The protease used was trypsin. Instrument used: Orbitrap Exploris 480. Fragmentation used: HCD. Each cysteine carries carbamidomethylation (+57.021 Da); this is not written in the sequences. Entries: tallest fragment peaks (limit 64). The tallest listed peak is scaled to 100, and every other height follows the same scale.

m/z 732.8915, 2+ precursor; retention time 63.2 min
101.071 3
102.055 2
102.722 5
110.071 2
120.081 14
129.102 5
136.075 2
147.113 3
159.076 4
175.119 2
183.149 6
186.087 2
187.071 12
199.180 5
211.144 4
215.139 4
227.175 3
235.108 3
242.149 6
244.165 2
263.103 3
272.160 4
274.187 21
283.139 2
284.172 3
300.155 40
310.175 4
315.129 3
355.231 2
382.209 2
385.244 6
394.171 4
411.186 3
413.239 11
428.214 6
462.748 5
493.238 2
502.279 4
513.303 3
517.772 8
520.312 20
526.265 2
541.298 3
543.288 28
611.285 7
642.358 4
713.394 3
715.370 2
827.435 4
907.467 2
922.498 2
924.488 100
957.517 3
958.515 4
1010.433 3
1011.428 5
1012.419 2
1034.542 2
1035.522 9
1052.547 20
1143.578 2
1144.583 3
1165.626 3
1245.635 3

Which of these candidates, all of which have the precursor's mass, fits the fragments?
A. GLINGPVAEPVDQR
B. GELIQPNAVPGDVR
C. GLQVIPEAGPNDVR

B - GELIQPNAVPGDVR. Ion types: b and y; matched: 1 for A, 15 for B and 2 for C.

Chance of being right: 0.99
Interpreted peaks: y(9) 924.488 | b(3) 300.155 | y(5) 543.288 | y(2) 274.187 | y(10) 1052.547 | b(2) 187.071 | b(4) 413.239 | y(10)-NH3 1035.522 | y(10)-H2O++ 517.772 | internal-IQ 242.149 | a(4) 385.244 | y(9)++ 462.748 | internal-LI-CO 199.180 | y(6) 642.358 | a(3) 272.160 | y(8) 827.435 | a(2) 159.076 | y(11) 1165.626 | internal-LI 227.175 | b(5) 541.298 | y(7) 713.394 | a(5) 513.303 | Imm-Q 101.071 | y(1) 175.119 | internal-PNAV 382.209 | b(9) 922.498 | y(10)-H2O 1034.542 | internal-NA 186.087 | internal-PNA 283.139 | y(9)-NH3 907.467 | internal-LIQ 355.231 | Imm-E 102.055 | y(5)-NH3 526.265